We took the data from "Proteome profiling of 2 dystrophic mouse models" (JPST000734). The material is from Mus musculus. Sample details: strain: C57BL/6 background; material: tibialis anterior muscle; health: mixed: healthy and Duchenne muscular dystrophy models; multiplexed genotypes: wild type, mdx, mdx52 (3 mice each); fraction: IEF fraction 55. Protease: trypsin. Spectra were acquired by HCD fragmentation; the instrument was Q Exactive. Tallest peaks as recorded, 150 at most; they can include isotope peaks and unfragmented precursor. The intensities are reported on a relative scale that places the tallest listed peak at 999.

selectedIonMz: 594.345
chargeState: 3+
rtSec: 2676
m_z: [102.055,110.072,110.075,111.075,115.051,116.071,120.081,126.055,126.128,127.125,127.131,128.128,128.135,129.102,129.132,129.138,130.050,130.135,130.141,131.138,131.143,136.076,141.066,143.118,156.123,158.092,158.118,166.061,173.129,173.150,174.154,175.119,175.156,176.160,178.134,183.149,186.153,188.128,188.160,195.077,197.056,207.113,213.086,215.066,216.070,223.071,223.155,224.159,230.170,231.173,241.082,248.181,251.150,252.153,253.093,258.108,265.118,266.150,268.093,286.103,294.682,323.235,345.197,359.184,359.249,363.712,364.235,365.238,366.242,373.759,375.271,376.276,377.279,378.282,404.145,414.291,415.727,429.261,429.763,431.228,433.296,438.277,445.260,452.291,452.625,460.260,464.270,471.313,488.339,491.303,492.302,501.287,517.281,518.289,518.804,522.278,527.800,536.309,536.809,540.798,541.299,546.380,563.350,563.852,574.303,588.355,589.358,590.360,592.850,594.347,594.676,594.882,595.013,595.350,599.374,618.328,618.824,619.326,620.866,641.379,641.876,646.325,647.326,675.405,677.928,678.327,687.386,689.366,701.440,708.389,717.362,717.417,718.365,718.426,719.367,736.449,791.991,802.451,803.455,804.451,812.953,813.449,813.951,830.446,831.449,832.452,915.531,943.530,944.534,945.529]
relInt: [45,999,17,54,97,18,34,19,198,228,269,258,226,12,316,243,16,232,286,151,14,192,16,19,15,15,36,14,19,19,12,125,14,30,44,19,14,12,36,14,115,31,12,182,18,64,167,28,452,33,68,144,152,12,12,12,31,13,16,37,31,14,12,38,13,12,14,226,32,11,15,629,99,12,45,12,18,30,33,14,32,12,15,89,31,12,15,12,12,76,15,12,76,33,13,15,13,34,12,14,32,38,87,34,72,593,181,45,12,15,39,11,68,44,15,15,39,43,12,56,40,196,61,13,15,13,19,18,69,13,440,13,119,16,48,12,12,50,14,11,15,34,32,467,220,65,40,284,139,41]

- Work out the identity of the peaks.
  m/z 376.276: y1 +K(tmt)
m/z 491.303: y2 +D
m/z 588.355: y3 +P
m/z 294.682: y3++
m/z 701.440: y4 +L
m/z 517.281: b3 +(tmt)-SAE
m/z 646.325: b4 +E
m/z 717.362: b5 +A
m/z 830.446: b6 +L
m/z 943.530: b7 +I
m/z 540.798: b8++ +H
m/z 359.249: y1-NH3
m/z 618.328: a4
m/z 689.366: a5
m/z 802.451: a6
m/z 915.531: a7
m/z 594.347: prec+++
m/z 213.086: int PD
m/z 223.155: int IH-CO
m/z 251.150: int IH
m/z 364.235: int LIH
m/z 102.055: Imm-E
m/z 110.072: Imm-H
m/z 230.170: cleaved tag
m/z 126.128: reporter
m/z 127.125: reporter
m/z 127.131: reporter
m/z 128.128: reporter
m/z 128.135: reporter
m/z 129.132: reporter
m/z 129.138: reporter
m/z 130.135: reporter
m/z 130.141: reporter
m/z 131.138: reporter
m/z 131.143: reporter
m/z 111.075: Imm-H iso1
m/z 224.159: int IH-CO iso1
m/z 231.173: cleaved tag iso1
m/z 252.153: int IH iso1
m/z 377.279: y1 iso1
m/z 378.282: y1 iso2
m/z 492.302: y2 iso1
m/z 518.289: b3 iso1
m/z 589.358: y3 iso1
m/z 590.360: y3 iso2
m/z 647.326: b4 iso1
m/z 718.365: b5 iso1
m/z 719.367: b5 iso2
m/z 803.455: a6 iso1
m/z 804.451: a6 iso2
m/z 831.449: b6 iso1
m/z 832.452: b6 iso2
m/z 944.534: b7 iso1
m/z 945.529: b7 iso2

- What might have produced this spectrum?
  (tmt)-SAEEALIHLPDK(tmt)
Estimated confidence: high

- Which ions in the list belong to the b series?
  b3, b4, b5, b6, b7 and b8.

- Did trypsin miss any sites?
  Zero.

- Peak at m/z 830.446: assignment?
  The signal at m/z 830.446 is annotated b6: the first 6 residues (SAEEAL), charge 1+.

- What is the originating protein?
  Glycogen debranching enzyme (Agl, F8VPN4), residues 440 to 451.